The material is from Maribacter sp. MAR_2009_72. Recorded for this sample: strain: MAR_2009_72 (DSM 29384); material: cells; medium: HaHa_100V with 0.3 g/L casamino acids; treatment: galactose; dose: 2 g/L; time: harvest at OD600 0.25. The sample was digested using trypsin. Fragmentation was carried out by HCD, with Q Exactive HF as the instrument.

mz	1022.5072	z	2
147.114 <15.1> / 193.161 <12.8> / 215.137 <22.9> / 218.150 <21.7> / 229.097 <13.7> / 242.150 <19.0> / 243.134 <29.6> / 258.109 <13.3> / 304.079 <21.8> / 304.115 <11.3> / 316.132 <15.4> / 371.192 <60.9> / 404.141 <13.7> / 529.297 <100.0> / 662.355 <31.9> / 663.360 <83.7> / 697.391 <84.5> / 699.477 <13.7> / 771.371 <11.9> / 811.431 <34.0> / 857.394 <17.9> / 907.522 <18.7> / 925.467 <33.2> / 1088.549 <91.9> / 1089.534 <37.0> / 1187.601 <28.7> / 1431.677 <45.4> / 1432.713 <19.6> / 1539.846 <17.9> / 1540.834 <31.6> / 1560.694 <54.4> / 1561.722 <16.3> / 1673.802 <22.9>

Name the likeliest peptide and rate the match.
#1 IEQLEDEVYNNPAPDVAK | strong

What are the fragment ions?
{"529.297": "y5", "1088.549": "y10", "697.391": "y7", "371.192": "b3", "1560.694": "y14", "1431.677": "y13", "811.431": "y8", "925.467": "y9", "243.134": "b2", "1187.601": "y11", "1673.802": "y15", "215.137": "a2", "218.150": "y2", "242.150": "internal QL", "857.394": "b7", "147.114": "y1", "258.109": "internal EQ"}

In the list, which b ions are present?
b2, b3 and b7.

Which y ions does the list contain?
y1, y2, y5, y7, y8, y9, y10, y11, y13, y14 and y15.

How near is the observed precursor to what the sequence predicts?
The error is +9.9 ppm relative to the theoretical m/z of 1022.4971.